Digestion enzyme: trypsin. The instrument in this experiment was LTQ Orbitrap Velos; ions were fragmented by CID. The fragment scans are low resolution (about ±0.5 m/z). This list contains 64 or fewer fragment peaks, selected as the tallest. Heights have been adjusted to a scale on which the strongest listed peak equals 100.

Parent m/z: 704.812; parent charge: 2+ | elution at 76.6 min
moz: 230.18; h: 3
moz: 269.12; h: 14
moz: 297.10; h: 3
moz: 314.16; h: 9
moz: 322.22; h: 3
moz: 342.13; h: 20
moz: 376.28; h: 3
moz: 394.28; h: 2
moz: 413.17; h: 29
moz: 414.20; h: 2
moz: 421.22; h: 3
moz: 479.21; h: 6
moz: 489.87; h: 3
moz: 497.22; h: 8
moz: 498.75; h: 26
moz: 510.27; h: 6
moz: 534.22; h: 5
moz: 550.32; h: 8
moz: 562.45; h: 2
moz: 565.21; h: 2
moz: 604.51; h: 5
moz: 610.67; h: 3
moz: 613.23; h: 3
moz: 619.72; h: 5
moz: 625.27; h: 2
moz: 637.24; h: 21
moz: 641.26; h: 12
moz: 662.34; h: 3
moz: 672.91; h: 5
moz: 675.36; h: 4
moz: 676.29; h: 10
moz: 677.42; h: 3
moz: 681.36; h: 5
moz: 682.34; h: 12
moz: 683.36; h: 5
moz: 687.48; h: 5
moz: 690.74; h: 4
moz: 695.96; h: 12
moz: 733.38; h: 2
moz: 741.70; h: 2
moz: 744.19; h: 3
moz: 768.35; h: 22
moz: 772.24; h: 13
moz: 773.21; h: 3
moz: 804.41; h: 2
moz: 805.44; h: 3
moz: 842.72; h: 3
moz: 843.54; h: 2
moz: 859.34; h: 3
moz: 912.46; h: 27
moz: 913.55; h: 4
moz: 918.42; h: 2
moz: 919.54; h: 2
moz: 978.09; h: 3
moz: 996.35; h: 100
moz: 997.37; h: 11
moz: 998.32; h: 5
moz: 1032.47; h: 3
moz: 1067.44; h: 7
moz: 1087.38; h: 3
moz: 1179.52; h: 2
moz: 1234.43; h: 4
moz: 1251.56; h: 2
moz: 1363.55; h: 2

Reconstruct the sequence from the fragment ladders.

At charge 2+, a precursor m/z of 704.812 gives a neutral mass of 1407.609 Da.

y series, read from the C-terminus, starting from water plus a proton (19.018):
y2 322.22: +303.20 = a gap consistent with F + R, or M(+15.99) + R
y3 421.22: +99.00 = V
y4 550.32: +129.10 = E
y5 637.24: +86.92 = S
y6 768.35: +131.11 = M
y? 996.35: +228.00 = an unresolved gap
y? 1067.44: +71.09 = A
The whole peptide (MH+) lies 341.18 above the last y ion, matching a gap consistent with C(+125.05) + L/I

For the b series, read from the N-terminus and start from a proton (1.007):
b2 342.13: +341.12 = a gap consistent with C(+125.05) + L/I
b3 413.17: +71.04 = A
b4 510.27: +97.10 = P
b5 641.26: +130.99 = M
b6 772.24: +130.98 = M
b7 859.34: +87.10 = S
b? 1087.38: +228.04 = an unresolved gap
b? 1234.43: +147.05 = a mass that would fit F, or M(+15.99)
MH+ - H2O - last b ion: 156.18 = R

The steps fix {341.12}APMMSEV{147.05}R, where a mass stands for residues that they leave open.

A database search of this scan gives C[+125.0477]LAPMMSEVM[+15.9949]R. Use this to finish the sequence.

Gap 341.12 -> C[+125.0477]L (341.141)
Gap 147.05 -> M[+15.9949] (147.035)
Whole peptide: calculated 1407.602 Da, measured 1407.609.

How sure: near certain
Peak identities: {"y2": 322.22, "y3": 421.22, "y4": 550.32, "y5": 637.24, "y6": 768.35, "y8": 996.35, "y8 2+": 498.75, "y9": 1067.44, "y9 2+": 534.22, "b2": 342.13, "b3": 413.17, "b4": 510.27, "b5": 641.26, "b6": 772.24, "b7": 859.34, "b9": 1087.38, "b10": 1234.43, "a2": 314.16, "a5": 613.23, "precursor-H2O 2+": 695.96, "b3 isotope": 414.20, "b6 isotope": 773.21, "y8 isotope": 997.37}